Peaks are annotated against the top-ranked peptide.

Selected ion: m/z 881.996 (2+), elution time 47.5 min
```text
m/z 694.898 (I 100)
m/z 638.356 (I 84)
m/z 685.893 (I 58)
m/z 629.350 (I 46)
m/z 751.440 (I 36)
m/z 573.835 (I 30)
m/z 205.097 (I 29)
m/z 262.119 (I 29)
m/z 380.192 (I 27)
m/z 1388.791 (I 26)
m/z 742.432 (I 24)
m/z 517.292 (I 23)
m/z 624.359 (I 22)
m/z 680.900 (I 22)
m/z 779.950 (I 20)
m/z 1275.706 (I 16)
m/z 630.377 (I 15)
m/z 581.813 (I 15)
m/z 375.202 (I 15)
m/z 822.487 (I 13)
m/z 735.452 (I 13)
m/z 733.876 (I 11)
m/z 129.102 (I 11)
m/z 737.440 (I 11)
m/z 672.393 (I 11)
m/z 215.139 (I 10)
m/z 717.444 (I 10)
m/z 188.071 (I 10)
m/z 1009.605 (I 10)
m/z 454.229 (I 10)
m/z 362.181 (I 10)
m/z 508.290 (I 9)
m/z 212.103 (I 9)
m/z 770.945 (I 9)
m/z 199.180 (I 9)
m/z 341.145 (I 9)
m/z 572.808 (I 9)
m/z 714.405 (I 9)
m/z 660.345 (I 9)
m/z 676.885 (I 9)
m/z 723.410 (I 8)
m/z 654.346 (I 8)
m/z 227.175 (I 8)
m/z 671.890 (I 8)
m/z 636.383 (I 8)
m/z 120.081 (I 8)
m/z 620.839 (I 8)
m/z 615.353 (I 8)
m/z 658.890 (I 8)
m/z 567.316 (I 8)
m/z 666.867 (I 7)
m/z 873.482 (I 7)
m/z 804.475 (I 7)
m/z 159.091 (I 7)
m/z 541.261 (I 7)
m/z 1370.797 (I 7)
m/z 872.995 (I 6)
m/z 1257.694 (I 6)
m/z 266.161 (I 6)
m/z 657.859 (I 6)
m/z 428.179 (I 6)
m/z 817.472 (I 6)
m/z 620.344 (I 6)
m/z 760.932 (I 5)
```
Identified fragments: 159.091 (imm. W), 199.180 (internal LI-28), 205.097 (y1), 212.103 (internal PN), 215.139 (a2), 227.175 (internal LI), 262.119 (y2), 266.161 (internal HK), 341.145 (internal PNE), 362.181 (b3-18), 375.202 (y3), 380.192 (b3), 428.179 (internal SPNE), 454.229 (internal PNEL), 508.290 (b4), 517.292 (b9^2), 567.316 (internal PNELI), 572.808 (b10-18^2), 581.813 (b10^2), 629.350 (b11-18^2), 636.383 (b5), 638.356 (b11^2), 685.893 (b12-18^2), 694.898 (b12^2), 717.444 (b6-18), 735.452 (b6), 742.432 (b13-18^2), 751.440 (b13^2), 760.932 (y13^2), 770.945 (b14-18^2), 779.950 (b14^2), 804.475 (b7-18), 817.472 (y14^2), 822.487 (b7), 872.995 (precursor-18^2), 873.482 (precursor-17^2), 1257.694 (b11-18), 1275.706 (b11), 1388.791 (b12)
Hits:
#1 ELHKKVSPNELILGW (high)
Chemical formula: C82H131N21O22
Theoretical neutral mass: 1761.9778 Da
Matched intensity: 74%
Backbone bonds with an ion: 13 of 14
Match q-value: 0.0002
Protein: Eukaryotic translation initiation factor 3 subunit F (EIF3F, O00303)
Protein positions: 158-172
Taxon: Homo sapiens
Order not shown by the fragments: P8-N9

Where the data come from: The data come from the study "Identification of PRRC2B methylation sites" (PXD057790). In terms of species, the sample is from Homo sapiens. Sample conditions: strain: HEK 293T; extract: chymotrypsin digest. Enzymatic digestion was performed using chymotrypsin. Which instrument and fragmentation? Q Exactive and HCD.